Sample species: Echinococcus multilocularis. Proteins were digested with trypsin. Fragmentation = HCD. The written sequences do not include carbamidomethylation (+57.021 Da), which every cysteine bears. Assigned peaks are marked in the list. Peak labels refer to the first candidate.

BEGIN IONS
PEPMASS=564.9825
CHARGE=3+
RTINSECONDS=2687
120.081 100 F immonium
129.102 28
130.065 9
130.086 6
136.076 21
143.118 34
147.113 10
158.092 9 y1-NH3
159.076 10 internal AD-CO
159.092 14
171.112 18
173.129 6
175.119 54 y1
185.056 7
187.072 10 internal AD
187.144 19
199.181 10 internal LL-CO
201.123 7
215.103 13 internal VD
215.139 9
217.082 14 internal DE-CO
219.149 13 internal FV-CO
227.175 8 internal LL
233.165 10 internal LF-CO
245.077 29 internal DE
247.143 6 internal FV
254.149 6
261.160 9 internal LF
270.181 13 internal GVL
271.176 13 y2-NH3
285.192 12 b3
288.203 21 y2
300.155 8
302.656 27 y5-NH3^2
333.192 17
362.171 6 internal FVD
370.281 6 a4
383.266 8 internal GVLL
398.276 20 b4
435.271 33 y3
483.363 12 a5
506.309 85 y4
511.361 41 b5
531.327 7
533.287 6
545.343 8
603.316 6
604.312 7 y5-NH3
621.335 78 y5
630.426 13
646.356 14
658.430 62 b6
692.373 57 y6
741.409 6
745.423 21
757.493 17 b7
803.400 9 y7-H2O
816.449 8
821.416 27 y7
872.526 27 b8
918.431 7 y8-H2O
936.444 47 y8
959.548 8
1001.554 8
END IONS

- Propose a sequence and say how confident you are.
  1. KGVLLFVDEADAFLR, 0.99